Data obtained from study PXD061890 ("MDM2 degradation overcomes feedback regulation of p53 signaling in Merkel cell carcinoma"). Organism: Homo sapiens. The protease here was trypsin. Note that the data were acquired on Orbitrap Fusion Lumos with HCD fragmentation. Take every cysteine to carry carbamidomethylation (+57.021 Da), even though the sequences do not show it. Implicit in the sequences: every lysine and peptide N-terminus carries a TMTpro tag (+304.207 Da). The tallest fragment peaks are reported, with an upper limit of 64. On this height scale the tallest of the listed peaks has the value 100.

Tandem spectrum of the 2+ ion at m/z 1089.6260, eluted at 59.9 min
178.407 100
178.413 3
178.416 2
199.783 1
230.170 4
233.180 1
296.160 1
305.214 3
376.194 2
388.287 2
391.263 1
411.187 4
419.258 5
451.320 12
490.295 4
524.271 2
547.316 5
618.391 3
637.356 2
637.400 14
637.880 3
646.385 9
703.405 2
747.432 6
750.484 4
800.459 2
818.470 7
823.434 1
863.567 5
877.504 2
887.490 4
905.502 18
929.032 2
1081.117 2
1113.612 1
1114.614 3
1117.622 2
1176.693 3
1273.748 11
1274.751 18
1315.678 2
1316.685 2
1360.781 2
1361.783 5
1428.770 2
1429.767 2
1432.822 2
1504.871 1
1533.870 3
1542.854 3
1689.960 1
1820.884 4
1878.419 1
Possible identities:
#1 NAGVTASPPTDLIWK 99%
Modified residues: only the fixed ones; Monoisotopic mass: 2177.2341 Da; Error: +1.5 ppm; Intensity explained: 46%; Backbone bonds with an ion: 12 of 14; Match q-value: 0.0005; Protein's organism: Homo sapiens; Order not fixed by the main ion series: P9-D11
Fragment annotation:
296.160,PPT internal
305.214,whole tag
391.263,a1
411.187,PPTD internal
419.258,b1
451.320,y1
490.295,b2
524.271,PPTDL internal
547.316,b3
618.391,a4
637.356,PPTDLI internal
637.400,y2
646.385,b4
747.432,b5
750.484,y3
800.459,b6-H2O
818.470,b6
863.567,y4
877.504,a7
887.490,b7-H2O
905.502,b7
1081.117,precursor-NH3²⁺
1176.693,y7
1273.748,y8
1315.678,b11
1316.685,b11 isotope
1360.781,y9
1428.770,b12
1429.767,b12 isotope